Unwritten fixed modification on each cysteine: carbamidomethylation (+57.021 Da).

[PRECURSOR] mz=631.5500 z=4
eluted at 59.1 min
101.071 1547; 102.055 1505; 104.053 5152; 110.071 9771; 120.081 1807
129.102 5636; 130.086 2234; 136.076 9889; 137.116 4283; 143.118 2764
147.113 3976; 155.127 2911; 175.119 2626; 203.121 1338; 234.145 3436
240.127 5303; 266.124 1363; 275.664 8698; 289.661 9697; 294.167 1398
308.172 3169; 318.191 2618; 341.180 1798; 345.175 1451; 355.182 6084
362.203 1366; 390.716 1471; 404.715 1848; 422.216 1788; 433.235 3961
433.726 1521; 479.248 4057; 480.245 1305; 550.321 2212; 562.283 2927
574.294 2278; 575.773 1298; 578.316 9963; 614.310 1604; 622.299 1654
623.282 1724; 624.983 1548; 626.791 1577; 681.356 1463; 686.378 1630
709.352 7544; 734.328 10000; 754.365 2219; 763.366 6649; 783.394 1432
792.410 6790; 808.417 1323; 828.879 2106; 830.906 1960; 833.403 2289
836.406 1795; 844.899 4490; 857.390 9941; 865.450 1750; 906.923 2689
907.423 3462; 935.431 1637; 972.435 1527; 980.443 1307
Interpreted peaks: 147.113 (y1), 234.145 (y2), 362.203 (y3), 433.235 (y4), 562.283 (y5), 734.328 (y7), 833.403 (y8), 294.167 (b2), 479.248 (b4), 240.127 (b4(2+)), 578.316 (b5), 289.661 (b5(2+)), 709.352 (b6), 355.182 (b6(2+)), 808.417 (b7), 404.715 (b7(2+)), 865.450 (b8), 129.102 (y1-H2O), 130.086 (y1-NH3), 345.175 (y3-NH3), 972.435 (b18-H2O(2+)), 550.321 (a5), 681.356 (a6), 266.124 (int. HQ), 422.216 (int. HQGV), 101.071 (Imm-Q), 102.055 (Imm-E), 104.053 (Imm-M), 110.071 (Imm-H), 136.076 (Imm-Y)
Likeliest peptide: RHQGVMVGM[Oxidation]GQKDSYVGDEAQSK
Match confidence: almost certain, 99%
Chemical formula: C103H167N33O37S2 | Calculated monoisotopic mass: 2522.1642 Da | Precursor error: +2.6 ppm | Explained intensity: 56% | Bonds covered: 13 of 22 | Order not shown by the fragments: R1-H2, Q3-G4, M9-Y15, G17-D18

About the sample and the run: In terms of species, the sample is from Homo sapiens. Recorded for this sample: material: prostate tissue, FFPE radical prostatectomy; method: Super-SILAC spike-in standard, Q Exactive; extract: whole cell protein extract, FASP digest, SAX fractionation. The method of fragmentation was HCD.